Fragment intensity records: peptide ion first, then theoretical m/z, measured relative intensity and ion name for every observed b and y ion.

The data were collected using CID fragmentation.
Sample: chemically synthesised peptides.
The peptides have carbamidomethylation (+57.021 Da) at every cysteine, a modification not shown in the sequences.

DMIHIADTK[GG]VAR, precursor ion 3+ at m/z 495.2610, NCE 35
173.116	5	y3++
175.119	9	y1
246.156	19	y2
247.075	14	b2
249.112	5	b4++
294.185	12	y4++
341.173	3	b6++
345.224	100	y3
360.159	7	b3
398.687	4	b7++
402.222	17	y6++
437.741	19	y7++
449.210	5	b8++
562.812	38	y9++
570.279	10	b9++
587.362	7	y4
610.302	20	b5
619.354	63	y10++
655.332	9	b11++
681.339	11	b6
684.874	15	y11++
688.410	3	y5
796.366	24	b7
803.437	3	y6
874.474	4	y7
897.413	7	b8
987.558	3	y8

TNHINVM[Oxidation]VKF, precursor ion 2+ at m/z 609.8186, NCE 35
216.098	3	b2
290.646	2	b5++
294.181	8	y2
353.157	15	b3
377.202	1	y6++
393.250	7	y3
413.697	3	b7++
433.744	1	y7++
463.232	5	b8++
466.241	11	b4
502.273	100	y8++
527.279	15	b9++
540.285	9	y4
559.295	10	y9++
580.284	11	b5
639.353	4	y5
679.352	8	b6
753.396	18	y6
826.388	14	b7
866.480	20	y7
925.456	38	b8
1003.539	15	y8

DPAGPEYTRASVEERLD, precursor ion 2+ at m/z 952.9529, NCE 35
532.273	2	y4
811.394	2	y14++
829.892	1	b15++
847.416	5	y7
886.434	6	b16++
895.439	100	y16++

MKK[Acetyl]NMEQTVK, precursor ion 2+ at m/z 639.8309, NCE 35
246.181	4	y2
260.143	15	b2
347.229	9	y3
425.210	1	y7++
430.248	31	b3
466.720	2	b7++
475.287	13	y4
510.263	9	y8++
517.244	5	b8++
544.291	7	b4
566.778	4	b9++
574.311	38	y9++
604.330	16	y5
675.332	7	b5
735.371	14	y6
804.374	11	b6
849.413	61	y7
932.433	9	b7
1019.519	100	y8
1033.480	8	b8
1132.549	22	b9
1147.614	2	y9

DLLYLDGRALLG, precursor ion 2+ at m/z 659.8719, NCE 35
189.123	1	y2
342.202	3	b3
489.274	1	y9++
505.266	3	b4
509.272	5	b9++
529.346	1	y5
545.816	4	y10++
565.814	36	b10++
586.367	8	y6
602.358	1	y11++
618.350	4	b5
622.356	100	b11++
701.394	4	y7
733.377	2	b6
814.478	6	y8
946.499	3	b8
977.541	4	y9
1017.536	8	b9
1130.620	29	b10

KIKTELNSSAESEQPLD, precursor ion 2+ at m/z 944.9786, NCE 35
344.182	34	y3
370.281	4	b3
471.329	4	b4
472.240	7	y4
501.285	8	b9++
536.803	4	b10++
600.372	8	b5
601.283	3	y5
644.841	1	b12++
688.315	7	y6
713.456	14	b6
773.391	36	b14++
817.357	8	y7
821.918	14	b15++
824.389	3	y15++
827.499	14	b7
878.460	68	b16++
880.931	16	y16++
888.395	9	y8
914.531	22	b8
975.427	1	y9
1001.563	10	b9
1062.459	4	y10
1072.600	14	b10
1176.501	8	y11
1201.642	34	b11
1288.674	7	b12
1289.586	8	y12
1417.717	25	b13
1418.628	11	y13
1519.676	3	y14
1545.776	100	b14
1647.771	3	y15

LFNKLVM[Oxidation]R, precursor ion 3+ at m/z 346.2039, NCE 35
175.119	1	y1
261.160	13	b2
267.657	4	y4++
308.694	1	b5++
322.154	4	y2
331.705	3	y5++
388.726	100	y6++
421.223	4	y3
462.260	84	y7++
534.307	2	y4

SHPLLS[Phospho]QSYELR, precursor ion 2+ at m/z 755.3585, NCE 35
225.098	35	b2
288.203	17	y2
322.151	3	b3
358.162	4	b6++
398.203	1	y6++
417.246	6	y3
422.192	2	b7++
435.235	11	b4
465.708	3	b8++
481.703	2	y7++
538.245	7	y8++
547.239	2	b9++
548.319	29	b5
580.309	16	y4
594.787	68	y9++
611.761	1	b10++
643.313	92	y10++
667.341	2	y5
668.303	7	b11++
711.842	24	y11++
715.317	15	b6
795.400	1	y6
930.408	3	b8
962.398	38	y7
1075.482	18	y8
1188.566	34	y9
1222.514	6	b10
1285.619	100	y10
1335.598	6	b11